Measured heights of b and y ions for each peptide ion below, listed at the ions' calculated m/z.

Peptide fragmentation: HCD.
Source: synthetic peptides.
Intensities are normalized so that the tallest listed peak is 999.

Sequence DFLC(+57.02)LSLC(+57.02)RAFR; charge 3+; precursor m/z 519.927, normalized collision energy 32
(175.119,118) "y1", (263.103,201) "b2", (376.187,33) "b3", (411.724,28) "y6 2+", (455.240,141) "y7 2+"
(511.782,300) "y8 2+", (583.278,35) "b9 2+", (591.797,999) "y9 2+", (648.339,987) "y10 2+"

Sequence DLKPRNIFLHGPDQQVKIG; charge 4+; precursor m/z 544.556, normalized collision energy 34
(189.123,960) "y2", (229.118,314) "b2", (317.218,424) "y3", (412.240,157) "b10 3+", (416.287,132) "y4"
(431.247,115) "b11 3+", (442.745,213) "y8 2+", (463.598,89) "b12 3+", (471.256,72) "y9 2+", (501.940,360) "b13 3+"
(539.786,95) "y10 2+", (549.327,215) "b9 2+", (587.313,543) "b15 3+", (607.004,783) "y16 3+", (617.856,287) "b10 2+"
(646.367,313) "b11 2+", (649.702,393) "y17 3+", (694.893,120) "b12 2+", (752.407,644) "b13 2+", (787.431,145) "y7"
(816.436,936) "b14 2+", (880.466,999) "b15 2+", (884.484,147) "y8", (930.000,237) "b16 2+", (984.562,87) "b8"
(1097.647,167) "b9"

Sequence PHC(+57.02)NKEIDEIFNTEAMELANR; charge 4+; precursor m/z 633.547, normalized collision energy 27
(175.119,156) "y1", (235.119,84) "b2", (289.162,173) "y2", (360.199,664) "y3", (367.187,175) "y6 2+"
(473.283,820) "y4", (533.580,148) "b13 3+", (562.245,111) "b9 2+", (602.326,999) "y5", (618.788,300) "b10 2+"
(692.322,307) "b11 2+", (733.366,599) "y6", (749.343,438) "b12 2+", (799.867,315) "b13 2+", (804.403,675) "y7"
(864.388,362) "b14 2+", (899.907,461) "b15 2+", (1029.948,71) "b17 2+", (1236.568,60) "b10"

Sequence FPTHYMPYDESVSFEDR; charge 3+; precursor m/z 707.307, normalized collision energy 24
(175.119,55) "y1", (290.146,70) "y2", (323.653,13) "b5 2+", (327.148,15) "y5 2+", (376.682,44) "y6 2+"
(419.188,94) "y3", (420.198,18) "y7 2+", (437.699,80) "b7 2+", (483.235,22) "b4", (519.231,21) "b8 2+"
(566.257,260) "y4", (576.745,193) "b9 2+", (641.266,158) "b10 2+", (646.298,47) "b5", (653.289,999) "y5"
(672.291,97) "y11 2+", (684.782,168) "b11 2+", (734.316,16) "b12 2+", (752.357,240) "y6", (777.339,258) "b6"
(777.832,30) "b13 2+", (819.343,14) "y13 2+", (839.389,251) "y7", (874.392,17) "b7", (968.432,64) "y8"
(1037.455,72) "b8", (1083.459,88) "y9", (1152.482,88) "b9", (1246.522,25) "y10", (1281.525,46) "b10"
(1343.575,17) "y11", (1368.557,82) "b11"

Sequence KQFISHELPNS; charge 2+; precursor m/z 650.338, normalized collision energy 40
(106.050,180) "y1", (220.093,410) "y2", (257.161,107) "b2", (317.146,999) "y3", (371.206,158) "b6 2+"
(430.230,115) "y4", (435.727,240) "b7 2+", (741.404,175) "b6", (870.447,206) "b7", (983.531,104) "b8"

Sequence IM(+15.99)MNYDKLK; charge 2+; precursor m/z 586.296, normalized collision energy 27
(147.113,204) "y1", (260.197,102) "y2", (261.127,350) "b2", (388.292,132) "y3", (392.167,50) "b3"
(456.236,58) "y7 2+", (503.319,44) "y4", (506.210,24) "b4", (513.243,13) "b8 2+", (529.754,678) "y8 2+"
(666.382,85) "y5", (669.273,18) "b5", (780.425,238) "y6", (784.300,47) "b6", (911.466,999) "y7"
(1025.479,85) "b8", (1058.501,142) "y8"

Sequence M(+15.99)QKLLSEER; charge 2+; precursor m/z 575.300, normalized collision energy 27
(175.119,217) "y1", (276.101,502) "b2", (304.162,608) "y2", (373.706,47) "y6 2+", (404.196,195) "b3"
(433.204,66) "y3", (437.753,232) "y7 2+", (501.783,42) "y8 2+", (517.280,280) "b4", (520.236,491) "y4"
(630.364,167) "b5", (633.320,746) "y5", (717.396,21) "b6", (746.404,999) "y6", (846.439,212) "b7"
(874.499,679) "y7", (975.482,54) "b8", (1002.558,44) "y8"

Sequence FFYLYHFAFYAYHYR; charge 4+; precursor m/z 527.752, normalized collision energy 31
(175.119,259) "y1", (238.124,354) "y3 2+", (295.144,329) "b2", (319.656,294) "y4 2+", (338.182,355) "y2"
(355.174,214) "y5 2+", (436.706,251) "y6 2+", (458.884,279) "y10 3+", (475.241,890) "y3", (510.240,226) "y7 2+"
(513.239,430) "y11 3+", (545.759,105) "y8 2+", (550.933,136) "y12 3+", (571.292,69) "b4", (605.288,597) "y13 3+"
(619.293,356) "y9 2+", (638.305,979) "y4", (654.310,110) "y14 3+", (687.823,780) "y10 2+", (709.342,999) "y5"
(769.354,375) "y11 2+", (825.896,349) "y12 2+", (872.405,607) "y6", (907.428,158) "y13 2+", (1019.473,333) "y7"
(1089.519,93) "b8", (1090.510,433) "y8", (1237.579,505) "y9"

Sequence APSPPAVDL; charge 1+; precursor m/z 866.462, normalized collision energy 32
(169.097,55) "b2", (256.129,16) "b3", (353.182,112) "b4", (514.287,107) "y5", (521.272,53) "b6"
(611.340,999) "y6", (620.340,131) "b7", (698.372,30) "y7", (735.367,46) "b8", (795.425,20) "y8"

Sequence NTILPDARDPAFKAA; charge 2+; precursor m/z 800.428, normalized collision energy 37
(161.092,34) "y2", (216.098,999) "b2", (289.187,188) "y3", (329.182,524) "b3", (436.255,43) "y4"
(442.266,35) "b4", (579.799,25) "y11 2+", (582.804,14) "b11 2+", (604.345,122) "y6", (755.904,30) "b14 2+"
(875.473,55) "y8", (881.484,16) "b8", (946.510,692) "y9", (996.511,206) "b9", (1061.537,57) "y10"
(1158.590,766) "y11", (1164.601,57) "b11", (1271.674,228) "y12", (1311.669,42) "b12", (1384.758,54) "y13"

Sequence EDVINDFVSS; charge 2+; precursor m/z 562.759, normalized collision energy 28
(106.050,449) "y1", (193.082,999) "y2", (245.077,128) "b2", (292.150,38) "y3", (344.145,160) "b3"
(439.219,70) "y4", (457.229,36) "b4", (668.289,133) "y6", (686.299,166) "b6", (833.368,196) "b7"
(932.436,53) "b8"

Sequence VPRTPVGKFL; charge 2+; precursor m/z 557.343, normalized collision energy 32
(132.102,50) "y1", (279.170,438) "y2", (353.230,58) "b3", (407.265,59) "y3", (418.261,307) "b8 2+"
(454.277,80) "b4", (464.287,52) "y4", (491.795,975) "b9 2+", (507.808,162) "y9 2+", (551.330,71) "b5"
(650.398,595) "b6", (707.420,605) "b7", (835.515,999) "b8", (917.557,51) "y8", (1014.609,91) "y9"

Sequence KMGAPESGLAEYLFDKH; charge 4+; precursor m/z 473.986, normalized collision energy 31
(156.077,999) "y1", (243.131,36) "b5 2+", (260.143,16) "b2", (273.637,31) "y4 2+", (284.172,129) "y2"
(307.652,17) "b6 2+", (317.164,14) "b3", (330.179,33) "y5 2+", (351.168,16) "b7 2+", (379.198,15) "y9 3+"
(388.201,653) "b4", (399.199,89) "y3", (411.711,88) "y6 2+", (436.221,10) "b9 2+", (476.232,41) "y7 2+"
(485.254,106) "b5", (511.751,223) "y8 2+", (546.267,217) "y4", (568.293,70) "y9 2+", (596.803,92) "y10 2+"
(614.297,128) "b6", (640.320,117) "y11 2+", (659.351,136) "y5", (701.329,32) "b7", (758.350,47) "b8"
(822.414,135) "y6", (951.457,58) "y7", (1022.494,66) "y8"